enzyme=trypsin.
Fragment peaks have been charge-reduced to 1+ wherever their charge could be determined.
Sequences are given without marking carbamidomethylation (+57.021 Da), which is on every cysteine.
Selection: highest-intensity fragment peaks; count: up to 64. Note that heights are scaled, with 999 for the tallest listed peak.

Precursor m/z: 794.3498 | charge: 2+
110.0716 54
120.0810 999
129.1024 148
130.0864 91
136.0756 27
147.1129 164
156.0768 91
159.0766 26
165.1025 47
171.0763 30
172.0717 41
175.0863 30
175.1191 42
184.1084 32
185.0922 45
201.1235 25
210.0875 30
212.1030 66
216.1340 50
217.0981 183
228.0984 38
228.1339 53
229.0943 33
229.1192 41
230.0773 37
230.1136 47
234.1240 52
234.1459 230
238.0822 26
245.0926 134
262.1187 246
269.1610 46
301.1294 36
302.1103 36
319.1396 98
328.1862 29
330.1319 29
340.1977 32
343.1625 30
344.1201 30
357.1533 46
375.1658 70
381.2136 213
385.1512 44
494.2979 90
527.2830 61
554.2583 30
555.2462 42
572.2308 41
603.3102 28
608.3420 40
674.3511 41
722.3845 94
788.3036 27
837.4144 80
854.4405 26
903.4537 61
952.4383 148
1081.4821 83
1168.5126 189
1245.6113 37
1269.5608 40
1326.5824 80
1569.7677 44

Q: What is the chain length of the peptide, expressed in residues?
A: The peptide is 14 residues long.

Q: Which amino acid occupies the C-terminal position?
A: Lysine (K)

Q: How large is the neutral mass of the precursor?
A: The value is 1586.685 Da, the product of (m/z − 1.00728) and 2.

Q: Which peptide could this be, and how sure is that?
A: FNGTSEDDNNLFSK, very strong, 99%

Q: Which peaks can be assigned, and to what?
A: imm F at 120.0810 | b2 at 262.1187 | y2 at 234.1459 | y3 at 381.2136 | y10 at 1168.5126 | y1 at 147.1129 | y1-H2O at 129.1024 | y8 at 952.4383 | b2-NH3 at 245.0926 | b3 at 319.1396 | y6 at 722.3845 | y1-NH3 at 130.0864 | y4 at 494.2979 | y9 at 1081.4821 | y7 at 837.4144 | y12 at 1326.5824 | internal NL at 228.1339 | a2 at 234.1240 | y2-H2O at 216.1340 | internal NG at 172.0717 | y11 at 1269.5608 | y5 at 608.3420 | internal DN at 230.0773 | b3-NH3 at 302.1103 | b3-H2O at 301.1294 | internal NN at 229.0943 | internal DNN at 344.1201 | internal GT at 159.0766

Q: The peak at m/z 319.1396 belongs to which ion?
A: The m/z 319.1396 peak is b3, meaning the first 3 residues (FNG), charge 1+.